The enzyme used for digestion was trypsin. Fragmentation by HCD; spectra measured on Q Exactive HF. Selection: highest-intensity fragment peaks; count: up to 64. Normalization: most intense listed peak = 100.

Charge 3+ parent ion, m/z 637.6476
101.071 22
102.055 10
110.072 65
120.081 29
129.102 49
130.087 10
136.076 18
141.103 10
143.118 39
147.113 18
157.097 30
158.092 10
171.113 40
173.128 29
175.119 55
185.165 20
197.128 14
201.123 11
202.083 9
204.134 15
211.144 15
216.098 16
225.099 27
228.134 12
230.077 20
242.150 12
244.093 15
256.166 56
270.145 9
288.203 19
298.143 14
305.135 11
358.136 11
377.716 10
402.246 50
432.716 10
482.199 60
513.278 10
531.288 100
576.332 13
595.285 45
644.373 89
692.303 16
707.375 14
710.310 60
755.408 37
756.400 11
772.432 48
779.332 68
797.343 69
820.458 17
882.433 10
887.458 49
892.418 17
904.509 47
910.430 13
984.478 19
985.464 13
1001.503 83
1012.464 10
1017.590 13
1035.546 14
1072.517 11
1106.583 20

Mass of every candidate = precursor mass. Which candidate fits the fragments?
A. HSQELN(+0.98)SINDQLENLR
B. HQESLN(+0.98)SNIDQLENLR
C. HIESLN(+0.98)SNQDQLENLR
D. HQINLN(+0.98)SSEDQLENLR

A, peptide HSQELN(+0.98)SINDQLENLR. How many b and y ions match? 15 for A, 12 for B, 7 for C and 7 for D.

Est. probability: 99%
Peak assignments: 175.119 -> y1 +R | 288.203 -> y2 +L | 402.246 -> y3 +N | 531.288 -> y4 +E | 644.373 -> y5 +L | 772.432 -> y6 +Q | 887.458 -> y7 +D | 1001.503 -> y8 +N | 225.099 -> b2 +HS | 482.199 -> b4 +QE | 595.285 -> b5 +L | 298.143 -> b5²⁺ | 710.310 -> b6 +N(+0.98) | 797.343 -> b7 +S | 910.430 -> b8 +I | 158.092 -> y1-NH3 | 513.278 -> y4-H2O | 755.408 -> y6-NH3 | 377.716 -> y6-H2O²⁺ | 984.478 -> y8-NH3 | 692.303 -> b6-H2O | 779.332 -> b7-H2O | 892.418 -> b8-H2O | 882.433 -> a8 | 173.128 -> int(SI-CO) | 201.123 -> int(SI) | 202.083 -> int(ND-CO) | 216.098 -> int(SQ) | 228.134 -> int(IN) | 230.077 -> int(ND) | 242.150 -> int(QL) | 244.093 -> int(DQ) | 358.136 -> int(NDQ) | 101.071 -> Q immonium | 102.055 -> E immonium | 110.072 -> H immonium